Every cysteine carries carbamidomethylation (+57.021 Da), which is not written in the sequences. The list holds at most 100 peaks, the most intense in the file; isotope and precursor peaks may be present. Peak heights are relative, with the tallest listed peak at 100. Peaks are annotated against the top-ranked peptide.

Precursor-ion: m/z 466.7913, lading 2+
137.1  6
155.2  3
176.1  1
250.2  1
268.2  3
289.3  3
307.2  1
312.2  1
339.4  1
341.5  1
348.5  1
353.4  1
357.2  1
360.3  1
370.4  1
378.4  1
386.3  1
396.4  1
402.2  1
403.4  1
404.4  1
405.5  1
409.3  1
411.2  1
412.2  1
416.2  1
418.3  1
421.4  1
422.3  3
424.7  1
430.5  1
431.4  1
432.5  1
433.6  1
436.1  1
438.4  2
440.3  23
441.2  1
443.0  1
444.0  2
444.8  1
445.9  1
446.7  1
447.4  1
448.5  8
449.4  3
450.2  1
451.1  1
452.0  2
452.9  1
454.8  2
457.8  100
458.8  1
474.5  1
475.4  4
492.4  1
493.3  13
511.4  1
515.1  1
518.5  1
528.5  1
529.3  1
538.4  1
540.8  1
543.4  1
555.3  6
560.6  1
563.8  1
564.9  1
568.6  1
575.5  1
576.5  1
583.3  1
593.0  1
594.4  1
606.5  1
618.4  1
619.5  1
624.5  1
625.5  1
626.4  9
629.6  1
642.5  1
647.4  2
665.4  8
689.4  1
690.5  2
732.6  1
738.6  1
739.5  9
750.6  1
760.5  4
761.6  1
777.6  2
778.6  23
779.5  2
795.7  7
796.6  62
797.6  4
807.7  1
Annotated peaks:
457.8 parent-H2O^2
796.6 y8
440.3 y4
778.6 b8
493.3 b5
626.4 y6
739.5 y7
665.4 b7
555.3 y5
137.1 y1-H2O
475.4 b5-H2O
760.5 b8-H2O
797.6 y8 13C
155.2 y1
422.3 y4-H2O
289.3 b3-H2O
268.2 y2
647.4 b7-H2O
779.5 b8 13C
441.2 y4 13C
761.6 b8-H2O 13C
Putative peptide: K(+8)GLADTALK(+8)
Confidence in the match: very strong, 99%
Alternative assignments: none
Modifications: a heavy SILAC label on K1 and a heavy SILAC label on K9 | Chemical formula: C28[13C]12H73N7[15N]4O13 | Explained intensity: 77% | Bonds covered: 7 of 8 | Neutral mass: 931.568 Da | Stretches of unproven order: T6-A7

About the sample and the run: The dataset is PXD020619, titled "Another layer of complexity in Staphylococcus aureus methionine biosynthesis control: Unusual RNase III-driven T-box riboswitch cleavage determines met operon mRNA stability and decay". The specimen is from Staphylococcus aureus subsp. aureus str. Newman. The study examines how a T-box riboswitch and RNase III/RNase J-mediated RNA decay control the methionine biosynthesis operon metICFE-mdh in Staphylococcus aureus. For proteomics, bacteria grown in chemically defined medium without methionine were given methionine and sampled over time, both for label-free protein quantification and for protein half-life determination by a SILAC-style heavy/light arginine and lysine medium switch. Enzymatic digestion was performed using trypsin. Fragmentation = CID. Fragment masses are of low resolution, good to about 0.5 m/z.